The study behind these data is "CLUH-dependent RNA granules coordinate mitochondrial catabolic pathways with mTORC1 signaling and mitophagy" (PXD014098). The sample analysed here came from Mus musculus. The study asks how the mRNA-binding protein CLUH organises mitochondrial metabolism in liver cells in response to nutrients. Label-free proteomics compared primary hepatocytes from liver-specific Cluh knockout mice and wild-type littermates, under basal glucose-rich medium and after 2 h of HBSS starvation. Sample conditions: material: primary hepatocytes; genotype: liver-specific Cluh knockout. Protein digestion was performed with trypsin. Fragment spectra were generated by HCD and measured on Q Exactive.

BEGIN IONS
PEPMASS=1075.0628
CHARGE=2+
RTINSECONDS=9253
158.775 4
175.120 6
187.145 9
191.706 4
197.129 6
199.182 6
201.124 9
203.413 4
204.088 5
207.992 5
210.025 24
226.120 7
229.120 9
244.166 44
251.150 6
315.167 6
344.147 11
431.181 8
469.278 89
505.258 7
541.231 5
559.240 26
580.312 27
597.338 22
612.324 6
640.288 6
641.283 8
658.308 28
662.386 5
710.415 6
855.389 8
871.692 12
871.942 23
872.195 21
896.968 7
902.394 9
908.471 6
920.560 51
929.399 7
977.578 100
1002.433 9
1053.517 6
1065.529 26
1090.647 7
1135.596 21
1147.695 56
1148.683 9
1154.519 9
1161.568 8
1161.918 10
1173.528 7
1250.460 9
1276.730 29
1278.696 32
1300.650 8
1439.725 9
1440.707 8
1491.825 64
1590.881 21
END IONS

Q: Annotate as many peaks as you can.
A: 244.166: y2 | 469.278: y4 | 597.338: y5 | 710.415: y6 | 920.560: y8 | 977.578: y9 | 1090.647: y10 | 1147.695: y11 | 1276.730: y12 | 1491.825: y14 | 1590.881: y15 | 229.120: b2 | 344.147: b3 | 431.181: b4 | 559.240: b5 | 658.308: b6 | 1002.433: b9 | 1439.725: b14 | 580.312: y5-NH3 | 541.231: b5-H2O | 640.288: b6-H2O | 641.283: b6-NH3 | 855.389: b8-H2O | 1154.519: b11-H2O | 201.124: a2 | 226.120: internal QP | 315.167: internal SQV

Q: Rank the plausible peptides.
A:
#1 DLDSQVSQEGLGPLLQPQPK, 99%

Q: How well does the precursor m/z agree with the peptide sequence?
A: Expected m/z 1075.0604; deviation +2.2 ppm.

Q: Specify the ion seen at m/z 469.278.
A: Ion: y4. m/z: 469.278. Corresponds to the last 4 residues (PQPK), charge 1+.